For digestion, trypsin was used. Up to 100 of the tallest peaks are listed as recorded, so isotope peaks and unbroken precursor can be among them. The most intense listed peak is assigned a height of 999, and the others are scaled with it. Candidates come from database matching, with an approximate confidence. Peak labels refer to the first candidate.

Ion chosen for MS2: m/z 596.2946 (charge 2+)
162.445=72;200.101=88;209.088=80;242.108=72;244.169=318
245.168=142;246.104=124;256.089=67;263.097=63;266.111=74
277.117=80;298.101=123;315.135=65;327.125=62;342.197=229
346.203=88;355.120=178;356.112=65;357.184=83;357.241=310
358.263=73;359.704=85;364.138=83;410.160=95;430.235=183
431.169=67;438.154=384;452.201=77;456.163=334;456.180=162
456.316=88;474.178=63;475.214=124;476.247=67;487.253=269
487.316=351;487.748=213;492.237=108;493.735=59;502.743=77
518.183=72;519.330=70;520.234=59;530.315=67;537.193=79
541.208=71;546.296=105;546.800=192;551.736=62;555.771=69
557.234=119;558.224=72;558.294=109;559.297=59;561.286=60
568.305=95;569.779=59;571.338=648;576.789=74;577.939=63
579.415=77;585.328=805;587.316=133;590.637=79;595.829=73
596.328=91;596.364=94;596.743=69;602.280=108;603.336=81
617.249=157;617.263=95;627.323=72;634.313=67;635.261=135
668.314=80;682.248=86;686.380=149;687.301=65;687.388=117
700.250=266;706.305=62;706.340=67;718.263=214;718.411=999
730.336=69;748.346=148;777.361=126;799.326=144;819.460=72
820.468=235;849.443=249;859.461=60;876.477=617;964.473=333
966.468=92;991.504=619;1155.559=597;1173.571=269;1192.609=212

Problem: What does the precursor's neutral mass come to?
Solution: It is 1190.575 Da, since (m/z − 1.00728) × 2 gives that value.

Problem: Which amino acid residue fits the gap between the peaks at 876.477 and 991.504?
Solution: Peak-to-peak difference 115.027; matches aspartate (D), residue mass 115.027.

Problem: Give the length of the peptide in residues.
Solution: Peptide length = 11 residues.

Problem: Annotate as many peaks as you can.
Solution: y2 244.17 | b3-H2O 298.10 | b4-H2O 355.12 | y3 357.24 | y6 2+ 359.70 | y8-NH3 2+ 430.24 | b5-H2O 456.18 | y4 456.32 | b5 474.18 | y9-H2O 2+ 487.25 | y9-NH3 2+ 487.75 | y5 571.34 | b7-H2O 718.26 | y6 718.41 | y7 819.46 | y8-NH3 859.46 | y8 876.48 | y9 991.50

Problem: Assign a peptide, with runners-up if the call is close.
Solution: EADGTFDVLPK [very high, 99%]

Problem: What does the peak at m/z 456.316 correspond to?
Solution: Ion y4 is the peak at m/z 456.316: the last 4 residues (VLPK), charge 1+.

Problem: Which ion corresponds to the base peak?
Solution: m/z 718.411 is due to y6, that is, the last 6 residues (FDVLPK), charge 1+.